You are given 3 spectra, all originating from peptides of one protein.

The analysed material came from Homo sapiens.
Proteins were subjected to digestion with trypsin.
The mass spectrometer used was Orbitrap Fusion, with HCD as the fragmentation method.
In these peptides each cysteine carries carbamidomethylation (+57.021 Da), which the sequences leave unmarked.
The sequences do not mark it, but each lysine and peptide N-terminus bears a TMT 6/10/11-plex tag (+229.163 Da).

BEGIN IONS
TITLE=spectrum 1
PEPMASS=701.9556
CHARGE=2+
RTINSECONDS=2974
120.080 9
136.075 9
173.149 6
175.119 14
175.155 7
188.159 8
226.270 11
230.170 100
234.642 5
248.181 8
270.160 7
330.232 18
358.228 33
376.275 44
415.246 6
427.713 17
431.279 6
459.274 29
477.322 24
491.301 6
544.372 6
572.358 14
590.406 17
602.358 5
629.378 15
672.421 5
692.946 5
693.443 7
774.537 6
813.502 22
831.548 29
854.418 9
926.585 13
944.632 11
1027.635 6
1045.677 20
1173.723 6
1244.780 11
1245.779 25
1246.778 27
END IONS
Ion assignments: 376.275: y1 +K; 477.322: y2 +T; 590.406: y3 +L; 831.548: y6 +GAL; 944.632: y7 +I; 1045.677: y8 +T; 358.228: b1 +Q; 459.274: b2 +T; 572.358: b3 +I; 629.378: b4 +G; 813.502: b6 +AL; 926.585: b7 +L; 1027.635: b8 +T; 330.232: a1; 431.279: a2; 692.946: prec-H2O++; 693.443: prec-NH3++; 230.170: cleaved tag
Best candidate: QTIGALLTK
Match probability: 0.99

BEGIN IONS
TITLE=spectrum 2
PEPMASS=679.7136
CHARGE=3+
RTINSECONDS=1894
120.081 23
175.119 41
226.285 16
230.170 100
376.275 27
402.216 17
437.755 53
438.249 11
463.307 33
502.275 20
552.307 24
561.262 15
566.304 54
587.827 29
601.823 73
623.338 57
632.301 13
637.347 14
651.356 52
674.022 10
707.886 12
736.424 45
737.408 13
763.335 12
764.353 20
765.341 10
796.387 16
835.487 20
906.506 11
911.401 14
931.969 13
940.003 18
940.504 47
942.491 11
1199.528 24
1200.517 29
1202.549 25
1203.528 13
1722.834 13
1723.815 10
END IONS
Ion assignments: 376.275: y1 +K; 463.307: y2 +S; 623.338: y3 +C; 736.424: y4 +L; 835.487: y5 +V; 402.216: b2 +GD; 437.755: b4++ +KD; 502.275: b5++ +E; 566.304: b6++ +Q; 601.823: b7++ +A; 651.356: b8++ +V; 230.170: cleaved tag
Best candidate: GDKDEQAVLCSK
Match probability: 0.99

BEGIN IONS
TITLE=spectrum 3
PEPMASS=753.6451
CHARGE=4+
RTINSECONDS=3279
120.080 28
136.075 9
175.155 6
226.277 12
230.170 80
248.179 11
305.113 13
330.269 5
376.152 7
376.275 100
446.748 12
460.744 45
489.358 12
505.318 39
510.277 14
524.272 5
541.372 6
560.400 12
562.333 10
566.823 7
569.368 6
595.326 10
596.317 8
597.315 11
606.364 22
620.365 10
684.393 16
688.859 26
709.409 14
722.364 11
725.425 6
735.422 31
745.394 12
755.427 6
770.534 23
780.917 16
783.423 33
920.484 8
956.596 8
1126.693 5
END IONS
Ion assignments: 376.275: y1 +K; 505.318: y2 +E; 562.333: y3 +G; 722.364: y4 +C; 596.317: y8++; 566.823: b5++; 688.859: b7++ +ED; 745.394: b8++ +I; 780.917: b9++ +A; 136.075: imm Y; 230.170: cleaved tag
Best candidate: EKWTEEDIAPYIQDLCGEK
Match probability: 0.99

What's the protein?
Sister chromatid cohesion protein DCC1 (DSCC1, Q9BVC3).

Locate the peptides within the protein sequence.
GDKDEQAVLCSK (66-77), EKWTEEDIAPYIQDLCGEK (346-364), QTIGALLTK (365-373).

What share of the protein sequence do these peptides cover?
40 of 393 amino acid residues (10%).